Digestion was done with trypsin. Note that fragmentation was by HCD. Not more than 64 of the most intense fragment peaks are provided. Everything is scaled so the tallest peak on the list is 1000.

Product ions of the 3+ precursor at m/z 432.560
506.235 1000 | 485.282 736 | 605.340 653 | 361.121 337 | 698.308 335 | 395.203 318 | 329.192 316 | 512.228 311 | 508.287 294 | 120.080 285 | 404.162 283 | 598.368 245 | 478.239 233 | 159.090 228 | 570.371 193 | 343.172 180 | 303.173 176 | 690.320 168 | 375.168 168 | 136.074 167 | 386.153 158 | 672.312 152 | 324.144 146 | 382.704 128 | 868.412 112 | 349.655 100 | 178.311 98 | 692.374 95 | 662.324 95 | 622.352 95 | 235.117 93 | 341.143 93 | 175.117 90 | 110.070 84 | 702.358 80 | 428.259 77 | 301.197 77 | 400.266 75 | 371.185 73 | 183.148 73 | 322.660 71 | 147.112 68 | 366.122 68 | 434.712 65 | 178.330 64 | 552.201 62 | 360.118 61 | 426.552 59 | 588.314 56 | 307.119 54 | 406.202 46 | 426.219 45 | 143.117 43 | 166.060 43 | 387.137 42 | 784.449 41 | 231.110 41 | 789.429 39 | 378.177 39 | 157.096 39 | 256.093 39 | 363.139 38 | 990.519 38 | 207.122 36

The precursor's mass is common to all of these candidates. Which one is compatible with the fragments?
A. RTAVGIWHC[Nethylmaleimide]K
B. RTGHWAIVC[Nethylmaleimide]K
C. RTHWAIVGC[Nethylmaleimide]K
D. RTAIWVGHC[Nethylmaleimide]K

Pick A, RTAVGIWHC[Nethylmaleimide]K. b and y ions matched in the spectrum: 13 for A, 2 for B, 2 for C and 5 for D.

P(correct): 99%
What each peak is: y1 at 147.112, y2 at 375.168, y3 at 512.228, y4 at 698.308, y4(2+) at 349.655, y5(2+) at 406.202, y6 at 868.412, y6(2+) at 434.712, b3 at 329.192, b4 at 428.259, b5 at 485.282, b6 at 598.368, b7 at 784.449, y4-NH3(2+) at 341.143, a3 at 301.197, a4 at 400.266, a6 at 570.371, parent-H2O(3+) at 426.552, internal-WHC[Nethylmaleimide] at 552.201, imm. H at 110.070, imm. W at 159.090